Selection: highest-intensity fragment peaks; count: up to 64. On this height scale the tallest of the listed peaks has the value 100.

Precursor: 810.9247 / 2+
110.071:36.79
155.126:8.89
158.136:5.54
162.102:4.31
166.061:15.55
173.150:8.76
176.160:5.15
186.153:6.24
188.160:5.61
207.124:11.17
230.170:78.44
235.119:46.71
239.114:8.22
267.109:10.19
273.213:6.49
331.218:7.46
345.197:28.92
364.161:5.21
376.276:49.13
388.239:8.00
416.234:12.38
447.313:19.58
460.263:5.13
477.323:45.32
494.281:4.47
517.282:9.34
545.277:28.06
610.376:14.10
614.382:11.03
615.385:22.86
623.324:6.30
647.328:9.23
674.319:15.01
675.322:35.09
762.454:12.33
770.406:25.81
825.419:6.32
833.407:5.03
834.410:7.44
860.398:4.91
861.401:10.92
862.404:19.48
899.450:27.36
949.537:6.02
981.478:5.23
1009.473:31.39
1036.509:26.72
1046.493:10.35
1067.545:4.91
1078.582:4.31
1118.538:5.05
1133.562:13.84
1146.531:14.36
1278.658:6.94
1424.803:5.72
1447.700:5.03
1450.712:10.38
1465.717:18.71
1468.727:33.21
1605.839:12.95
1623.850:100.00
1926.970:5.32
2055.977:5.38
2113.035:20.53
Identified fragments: y1 +K(+229.16) (376.276), y2 +T (477.323), y3 +H (614.382), b1 +(+229.16)-D (345.197), b2 +A (416.234), b3 +E (545.277), b4 +E (674.319), b5 +W (860.398), a2 (388.239), a3 (517.282), H immonium (110.071), whole tag (230.170)
Match: (+229.16)-DAEEWFHTK(+229.16) (0.99)
PTMs: a TMT 6/10/11-plex tag on the N-terminus and a TMT 6/10/11-plex tag on K9
Elemental formula: C69[13C]8H111N15[15N]2O21
Calculated monoisotopic mass: 1619.8350 Da
Matched intensity: 31%
Backbone bonds with an ion: 8 of 8
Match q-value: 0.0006
Protein's organism: Homo sapiens

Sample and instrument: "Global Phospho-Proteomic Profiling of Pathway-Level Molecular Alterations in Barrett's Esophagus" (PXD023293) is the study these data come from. The sample was taken from Homo sapiens. The sample: material: esophageal biopsy; multiplexed: Barrett's esophagus, paired adjacent normal and non-Barrett's control biopsies. The protein sample was treated with trypsin for digestion. Spectra from Q Exactive HF-X. Fragments with a clear isotope pattern were recalculated as singly charged ions.